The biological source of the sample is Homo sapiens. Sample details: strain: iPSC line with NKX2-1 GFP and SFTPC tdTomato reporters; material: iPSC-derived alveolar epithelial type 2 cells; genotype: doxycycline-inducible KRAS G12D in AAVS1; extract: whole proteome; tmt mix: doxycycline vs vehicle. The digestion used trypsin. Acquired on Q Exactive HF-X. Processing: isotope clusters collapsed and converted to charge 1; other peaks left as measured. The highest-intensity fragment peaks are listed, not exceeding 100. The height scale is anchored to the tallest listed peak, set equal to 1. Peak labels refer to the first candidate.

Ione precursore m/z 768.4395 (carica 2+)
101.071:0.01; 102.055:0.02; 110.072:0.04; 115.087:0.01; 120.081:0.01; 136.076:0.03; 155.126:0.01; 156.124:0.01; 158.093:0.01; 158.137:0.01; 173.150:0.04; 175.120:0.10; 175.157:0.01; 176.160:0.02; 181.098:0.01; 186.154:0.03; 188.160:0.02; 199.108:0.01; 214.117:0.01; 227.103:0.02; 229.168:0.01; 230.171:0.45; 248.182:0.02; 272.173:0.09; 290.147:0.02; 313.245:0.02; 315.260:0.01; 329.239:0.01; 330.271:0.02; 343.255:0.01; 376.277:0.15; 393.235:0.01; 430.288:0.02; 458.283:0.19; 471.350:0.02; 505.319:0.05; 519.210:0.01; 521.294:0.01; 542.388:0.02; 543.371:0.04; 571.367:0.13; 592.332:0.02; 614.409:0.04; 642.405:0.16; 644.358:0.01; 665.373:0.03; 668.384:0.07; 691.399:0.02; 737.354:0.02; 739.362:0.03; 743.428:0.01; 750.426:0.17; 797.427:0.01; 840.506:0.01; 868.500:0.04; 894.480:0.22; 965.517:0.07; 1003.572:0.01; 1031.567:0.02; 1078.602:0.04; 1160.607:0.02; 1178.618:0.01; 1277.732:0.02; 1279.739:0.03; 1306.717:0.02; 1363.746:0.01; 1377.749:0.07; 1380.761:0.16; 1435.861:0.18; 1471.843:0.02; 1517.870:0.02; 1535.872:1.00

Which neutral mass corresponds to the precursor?
First m/z − 1.00728, then × 2: 1534.864 Da.

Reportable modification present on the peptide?
Yes, specifically a TMT 6/10/11-plex tag on the N-terminus, succinylation on K1 and a TMT 6/10/11-plex tag on K8.

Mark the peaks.
376.277 [y1], 505.319 [y2], 668.384 [y3], 797.427 [y4], 894.480 [y5], 965.517 [y6], 1078.602 [y7], 458.283 [b1], 571.367 [b2], 642.405 [b3], 868.500 [b5], 1031.567 [b6], 1160.607 [b7], 430.288 [a1], 543.371 [a2], 614.409 [a3], 840.506 [a5], 1003.572 [a6], 1535.872 [parent], 519.210 [PEYE internal], 102.055 [imm(E)], 136.076 [imm(Y)], 230.171 [tag ion]

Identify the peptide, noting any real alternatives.
(+229.16)-K(+100.02)LAPEYEK(+229.16) - good

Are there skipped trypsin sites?
No site was missed.

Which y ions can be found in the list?
y1, y2, y3, y4, y5, y6 and y7.